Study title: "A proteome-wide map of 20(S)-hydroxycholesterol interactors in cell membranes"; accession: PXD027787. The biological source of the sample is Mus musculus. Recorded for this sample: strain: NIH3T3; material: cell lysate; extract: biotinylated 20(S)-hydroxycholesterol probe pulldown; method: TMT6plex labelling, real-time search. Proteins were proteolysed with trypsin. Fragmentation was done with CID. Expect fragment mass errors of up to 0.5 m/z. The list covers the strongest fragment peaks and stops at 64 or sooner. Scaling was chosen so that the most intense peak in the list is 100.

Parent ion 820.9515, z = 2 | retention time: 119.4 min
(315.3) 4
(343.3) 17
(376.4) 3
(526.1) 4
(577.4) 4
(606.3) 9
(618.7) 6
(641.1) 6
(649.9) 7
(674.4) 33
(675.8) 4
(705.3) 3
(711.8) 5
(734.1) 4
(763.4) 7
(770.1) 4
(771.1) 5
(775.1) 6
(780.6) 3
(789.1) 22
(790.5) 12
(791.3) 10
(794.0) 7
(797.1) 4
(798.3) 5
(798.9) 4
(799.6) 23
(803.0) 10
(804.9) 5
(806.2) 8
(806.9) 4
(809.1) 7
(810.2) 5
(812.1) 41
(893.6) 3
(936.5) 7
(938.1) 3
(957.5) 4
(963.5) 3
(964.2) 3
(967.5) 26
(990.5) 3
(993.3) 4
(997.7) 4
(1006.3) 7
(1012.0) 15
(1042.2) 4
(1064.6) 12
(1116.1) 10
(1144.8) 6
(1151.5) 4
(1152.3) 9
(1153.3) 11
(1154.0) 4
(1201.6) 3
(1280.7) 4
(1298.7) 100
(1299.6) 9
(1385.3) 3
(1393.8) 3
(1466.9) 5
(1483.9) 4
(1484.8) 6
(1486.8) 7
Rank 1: (+229.16)-LPHQFDTLVGER (prob. 0.99)
Chemical formula: C71[13C]4H118N19[15N]O21
Theoretical neutral mass: 1639.8885 Da
Mass error: -0.0 ppm
Intensity explained: 46%
Bond coverage: 6 of 11
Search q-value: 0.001
Neutral mass: 1639.888 Da
Peak assignments:
(315.3) 4 (a1)
(343.3) 17 (b1)
(376.4) 3 (?)
(526.1) 4 (?)
(577.4) 4 (b3)
(606.3) 9 (?)
(618.7) 6 (?)
(641.1) 6 (?)
(649.9) 7 (y11 2+)
(674.4) 33 (y6)
(675.8) 4 (?)
(705.3) 3 (b4)
(711.8) 5 (?)
(734.1) 4 (?)
(763.4) 7 (?)
(770.1) 4 (?)
(771.1) 5 (?)
(775.1) 6 (?)
(780.6) 3 (?)
(789.1) 22 (?)
(790.5) 12 (?)
(791.3) 10 (?)
(794.0) 7 (?)
(797.1) 4 (?)
(798.3) 5 (?)
(798.9) 4 (?)
(799.6) 23 (?)
(803.0) 10 (?)
(804.9) 5 (?)
(806.2) 8 (?)
(806.9) 4 (?)
(809.1) 7 (?)
(810.2) 5 (?)
(812.1) 41 (prec-H2O 2+)
(893.6) 3 (?)
(936.5) 7 (y8)
(938.1) 3 (?)
(957.5) 4 (?)
(963.5) 3 (?)
(964.2) 3 (?)
(967.5) 26 (b6)
(990.5) 3 (?)
(993.3) 4 (?)
(997.7) 4 (?)
(1006.3) 7 (?)
(1012.0) 15 (?)
(1042.2) 4 (?)
(1064.6) 12 (y9)
(1116.1) 10 (?)
(1144.8) 6 (?)
(1151.5) 4 (?)
(1152.3) 9 (?)
(1153.3) 11 (?)
(1154.0) 4 (?)
(1201.6) 3 (y10)
(1280.7) 4 (?)
(1298.7) 100 (y11)
(1299.6) 9 (y11 M+1)
(1385.3) 3 (?)
(1393.8) 3 (?)
(1466.9) 5 (b11)
(1483.9) 4 (?)
(1484.8) 6 (?)
(1486.8) 7 (?)